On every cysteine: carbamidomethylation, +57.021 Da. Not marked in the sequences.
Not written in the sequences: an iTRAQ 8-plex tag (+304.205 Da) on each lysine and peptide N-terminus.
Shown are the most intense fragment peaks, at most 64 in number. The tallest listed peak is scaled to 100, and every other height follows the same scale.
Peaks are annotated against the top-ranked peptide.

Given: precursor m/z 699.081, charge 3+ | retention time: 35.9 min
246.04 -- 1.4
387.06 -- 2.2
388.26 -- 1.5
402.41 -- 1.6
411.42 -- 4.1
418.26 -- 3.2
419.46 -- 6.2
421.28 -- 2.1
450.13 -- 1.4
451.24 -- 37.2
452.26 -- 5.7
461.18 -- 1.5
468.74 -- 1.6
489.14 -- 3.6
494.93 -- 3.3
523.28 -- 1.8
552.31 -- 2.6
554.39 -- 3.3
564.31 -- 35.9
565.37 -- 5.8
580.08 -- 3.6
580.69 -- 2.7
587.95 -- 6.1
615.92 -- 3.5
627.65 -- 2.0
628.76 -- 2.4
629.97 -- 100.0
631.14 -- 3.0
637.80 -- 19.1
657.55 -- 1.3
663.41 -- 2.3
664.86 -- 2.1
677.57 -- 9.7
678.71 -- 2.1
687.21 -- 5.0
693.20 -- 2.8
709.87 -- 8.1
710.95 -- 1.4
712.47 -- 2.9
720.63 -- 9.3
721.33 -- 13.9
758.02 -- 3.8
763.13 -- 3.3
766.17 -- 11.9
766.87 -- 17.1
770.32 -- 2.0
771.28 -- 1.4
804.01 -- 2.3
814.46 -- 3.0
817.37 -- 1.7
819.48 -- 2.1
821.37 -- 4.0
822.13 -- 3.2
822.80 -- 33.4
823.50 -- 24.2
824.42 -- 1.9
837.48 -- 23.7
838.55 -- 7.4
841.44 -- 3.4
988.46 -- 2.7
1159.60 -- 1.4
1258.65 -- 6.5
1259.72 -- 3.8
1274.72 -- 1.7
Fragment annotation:
- b1, 418.26
- y1, 451.24
- y1+i, 452.26
- b2, 489.14
- b7(2+), 494.93
- y7(2+), 554.39
- y2, 564.31
- y2+i, 565.37
- b10(2+), 629.97
- y9(2+), 663.41
- y3, 677.57
- y3+i, 678.71
- b11(2+), 709.87
- b12(2+), 766.87
- y12(2+), 804.01
- y4-18, 819.48
- b13(2+), 822.80
- b6-18, 823.50
- b6-18+i, 824.42
- y4, 837.48
- y4+i, 838.55
- b6, 841.44
- b7, 988.46
- b9, 1159.60
- b10, 1258.65
- b10+i, 1259.72
What it could be:
* IAPALAM(ox)GNVCILK | 99%
Molecular formula: C79[13C]14H163N23[15N]2O24S2 | Cleavages seen: 10 of 13 | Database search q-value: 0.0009 | From protein: Magnesium-activated aldehyde dehydrogenase, cytosolic (ALD6, P54115) | Protein positions: 183-196 | Species: Saccharomyces cerevisiae | Precursor neutral mass: 2094.221 Da

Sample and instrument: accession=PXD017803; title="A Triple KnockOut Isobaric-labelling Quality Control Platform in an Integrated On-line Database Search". Organism: Saccharomyces cerevisiae. Proteins were digested with trypsin. Fragmentation: CID. Fragment masses are of low resolution, good to about 0.5 m/z.